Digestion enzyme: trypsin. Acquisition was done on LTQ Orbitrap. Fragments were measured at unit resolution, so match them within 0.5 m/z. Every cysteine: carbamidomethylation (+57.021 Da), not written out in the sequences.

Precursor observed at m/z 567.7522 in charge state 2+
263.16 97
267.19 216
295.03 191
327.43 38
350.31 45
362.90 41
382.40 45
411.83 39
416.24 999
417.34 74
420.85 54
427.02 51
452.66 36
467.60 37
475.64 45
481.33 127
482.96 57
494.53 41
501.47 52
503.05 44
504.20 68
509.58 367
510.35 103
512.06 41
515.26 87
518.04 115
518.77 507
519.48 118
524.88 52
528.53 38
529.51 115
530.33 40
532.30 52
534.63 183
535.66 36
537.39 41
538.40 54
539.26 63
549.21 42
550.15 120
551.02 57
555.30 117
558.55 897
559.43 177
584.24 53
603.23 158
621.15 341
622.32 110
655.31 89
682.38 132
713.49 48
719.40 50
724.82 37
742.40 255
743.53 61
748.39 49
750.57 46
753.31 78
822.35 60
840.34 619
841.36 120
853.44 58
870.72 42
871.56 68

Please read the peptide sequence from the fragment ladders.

A precursor at m/z 567.7522 with charge 2+ means a neutral mass of 1133.490 Da.

Here is the y series, read from the C-terminus and starting from water plus a proton (19.018):
y? 416.24: +397.22 = an unread stretch
y? 515.26: +99.02 = V
y? 682.38: +167.12 = an unread stretch
y? 753.31: +70.93 = A
y? 840.34: +87.03 = S
MH+ minus the last y ion: 294.16 = a mass that would fit F + F, or F + M(+15.99), or M + Y, or M(+15.99) + M(+15.99)

The b-ion series, read from the N-terminus, with a start of 1.007 (one proton):
b2 295.03: +294.02 = a mass that would fit F + F, or F + M(+15.99), or M + Y, or M(+15.99) + M(+15.99)
b? 719.40: +424.37 = an unread stretch
Subtract the last b ion from the whole peptide (MH+, less water): 397.09 = an unread stretch

Together the steps give [294.02]SA[167.12]V[397.22], with each open stretch written as its mass.

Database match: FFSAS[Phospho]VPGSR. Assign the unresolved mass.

294.02: FF, 294.137 by calculation
167.12: S[Phospho], 166.998 by calculation
397.22: PGSR, 397.207 by calculation
Whole peptide: calculated 1133.491 Da, measured 1133.490.

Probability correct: 0.99
Interpreted peaks: [(416.24, "y4"), (515.26, "y5"), (682.38, "y6"), (753.31, "y7"), (840.34, "y8"), (295.03, "b2"), (719.40, "b6"), (584.24, "y6-98"), (655.31, "y7-98"), (742.40, "y8-98"), (822.35, "y8-18"), (621.15, "b6-98"), (267.19, "a2"), (518.77, "parent-98^2"), (558.55, "parent-18^2"), (417.34, "y4 iso1"), (622.32, "b6-98 iso1"), (743.53, "y8-98 iso1"), (841.36, "y8 iso1")]